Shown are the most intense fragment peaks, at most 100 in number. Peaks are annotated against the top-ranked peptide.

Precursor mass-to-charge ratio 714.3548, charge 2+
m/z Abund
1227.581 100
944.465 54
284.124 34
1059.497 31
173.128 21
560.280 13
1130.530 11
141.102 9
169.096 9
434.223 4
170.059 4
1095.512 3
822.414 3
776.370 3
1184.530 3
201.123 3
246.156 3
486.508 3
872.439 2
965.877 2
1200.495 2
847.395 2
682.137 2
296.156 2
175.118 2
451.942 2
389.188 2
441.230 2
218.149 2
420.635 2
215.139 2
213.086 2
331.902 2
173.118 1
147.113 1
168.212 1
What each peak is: 147.11: y1 +K | 218.15: y2 +A | 434.22: y4 +SE | 776.37: y7 +NLD | 944.47: y9 +PA | 1059.50: y10 +D | 1130.53: y11 +A | 1227.58: y12 +P | 201.12: b2 +SI | 173.13: a2 | 141.10: PA-CO internal | 169.10: PA internal | 213.09: DP internal | 284.12: PAD internal
Candidate: SIPADPANLDSEAK
Est. probability: 0.99
PTMs: none | Monoisotopic mass: 1426.6940 Da | Precursor mass error: +0.7 ppm | Source protein: Acetyl-CoA carboxylase 1 (ACACA, Q13085) | Cleavage: one end was not made by the enzyme

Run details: The sample derives from Homo sapiens. Recorded for this sample: strain: HCT116; material: cells; treatment: doxorubicin and biotin; dose: doxorubicin 1 µM; biotin 50 µM; time: 24 h; medium: McCoy's 5A with dialyzed FBS; extract: streptavidin enrichment of biotinylated proteins. The proteins had been digested by trypsin. The instrument was Q Exactive. Fragment m/z values are singly charged equivalents where a charge could be assigned, and as recorded otherwise.